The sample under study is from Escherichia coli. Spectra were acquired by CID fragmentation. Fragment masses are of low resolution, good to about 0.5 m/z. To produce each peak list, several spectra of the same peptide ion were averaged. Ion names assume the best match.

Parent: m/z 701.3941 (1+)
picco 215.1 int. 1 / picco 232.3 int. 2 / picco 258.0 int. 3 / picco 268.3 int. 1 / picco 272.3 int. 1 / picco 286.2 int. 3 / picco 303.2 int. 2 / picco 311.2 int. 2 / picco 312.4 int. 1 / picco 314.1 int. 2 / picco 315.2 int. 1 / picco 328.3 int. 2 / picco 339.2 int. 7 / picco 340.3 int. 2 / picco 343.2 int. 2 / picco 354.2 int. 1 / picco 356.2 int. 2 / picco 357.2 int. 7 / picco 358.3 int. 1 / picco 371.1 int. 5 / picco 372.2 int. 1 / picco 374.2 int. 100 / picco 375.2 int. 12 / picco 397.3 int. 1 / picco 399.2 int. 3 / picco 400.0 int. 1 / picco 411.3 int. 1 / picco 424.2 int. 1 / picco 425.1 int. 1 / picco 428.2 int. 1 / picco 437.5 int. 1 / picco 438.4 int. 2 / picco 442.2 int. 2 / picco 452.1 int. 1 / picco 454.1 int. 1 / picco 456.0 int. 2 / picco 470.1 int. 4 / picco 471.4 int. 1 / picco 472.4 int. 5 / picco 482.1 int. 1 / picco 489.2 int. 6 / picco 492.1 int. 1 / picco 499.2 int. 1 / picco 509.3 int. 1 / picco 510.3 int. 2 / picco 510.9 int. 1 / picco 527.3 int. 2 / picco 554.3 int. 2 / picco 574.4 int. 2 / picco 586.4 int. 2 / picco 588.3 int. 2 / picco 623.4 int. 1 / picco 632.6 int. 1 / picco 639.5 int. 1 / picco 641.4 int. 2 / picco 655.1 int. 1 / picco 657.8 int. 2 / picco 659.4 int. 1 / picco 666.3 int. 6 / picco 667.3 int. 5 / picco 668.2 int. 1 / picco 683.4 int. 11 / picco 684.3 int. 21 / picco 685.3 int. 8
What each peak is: {"y4+": 374.2, "y5+ +D": 489.2, "precursor-H2O+": 683.4, "precursor-NH3+": 684.3, "y4+ iso1": 375.2}
First choice: IVDAAGR
Est. probability: 0.99
Modifications: none; Molecular formula: C29H52N10O10; Calculated monoisotopic mass: 700.3868 Da; Backbone bonds with an ion: 2 of 6; Source protein: Phosphoglucosamine mutase (glmM, P31120); Location: 151-157; Stretches of unproven order: I1-V2, A4-R7